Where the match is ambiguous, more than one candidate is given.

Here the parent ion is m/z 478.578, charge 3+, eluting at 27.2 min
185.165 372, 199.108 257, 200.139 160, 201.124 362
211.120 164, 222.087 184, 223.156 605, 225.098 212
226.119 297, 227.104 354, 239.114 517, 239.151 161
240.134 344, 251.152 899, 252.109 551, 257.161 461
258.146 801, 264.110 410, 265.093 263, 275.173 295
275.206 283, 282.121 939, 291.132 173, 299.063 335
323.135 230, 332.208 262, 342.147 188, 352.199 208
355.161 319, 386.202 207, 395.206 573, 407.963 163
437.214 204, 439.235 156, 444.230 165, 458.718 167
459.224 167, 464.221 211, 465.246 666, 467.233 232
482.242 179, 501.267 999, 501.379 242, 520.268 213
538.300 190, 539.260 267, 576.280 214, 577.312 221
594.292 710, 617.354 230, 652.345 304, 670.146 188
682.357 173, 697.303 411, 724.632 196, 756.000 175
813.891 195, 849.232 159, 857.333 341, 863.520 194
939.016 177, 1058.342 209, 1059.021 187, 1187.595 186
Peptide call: [Carbamyl]-THLSLSHNPEQK
Certainty: 0.85
Elemental formula: C60H96N20O21 | Cleavages seen: 6 of 11 | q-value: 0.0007 | Source protein: C-1-tetrahydrofolate synthase, cytoplasmic (MTHFD1, P11586) | Location: 867-878 | Organism: Homo sapiens | Order not fixed by the main ion series: T1-H2, L5-S6, H7-N8, P9-E10, Q11-K12
Identified fragments:
* 257.161 = y2-H2O
* 258.146 = y2-NH3
* 264.110 = b2-H2O
* 275.173 = y2
* 282.121 = b2
* 355.161 = internal PEQ
* 386.202 = y3-H2O
* 395.206 = b3
* 458.718 = b8-NH3²⁺
* 459.224 = b8-NH3²⁺ isotope
* 464.221 = b4-H2O
* 467.233 = b8²⁺
* 482.242 = b4
* 501.267 = y4
* 520.268 = y9²⁺
* 577.312 = b5-H2O
* 682.357 = b6

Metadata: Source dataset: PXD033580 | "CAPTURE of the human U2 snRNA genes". Taxon: Homo sapiens. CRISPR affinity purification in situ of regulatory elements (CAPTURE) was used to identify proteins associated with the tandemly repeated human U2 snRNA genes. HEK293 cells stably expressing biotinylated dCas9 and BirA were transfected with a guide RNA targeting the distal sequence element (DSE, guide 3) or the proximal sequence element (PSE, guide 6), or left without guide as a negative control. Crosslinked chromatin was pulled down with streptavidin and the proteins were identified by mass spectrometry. Sample details: strain: HEK293 stably expressing dCas9BAP and BirA; material: crosslinked chromatin; treatment: no guide (dCas9 alone); extract: streptavidin pull-down of biotinylated dCas9 (CAPTURE). The sample was digested using trypsin. Fragmentation: HCD; instrument: Q Exactive.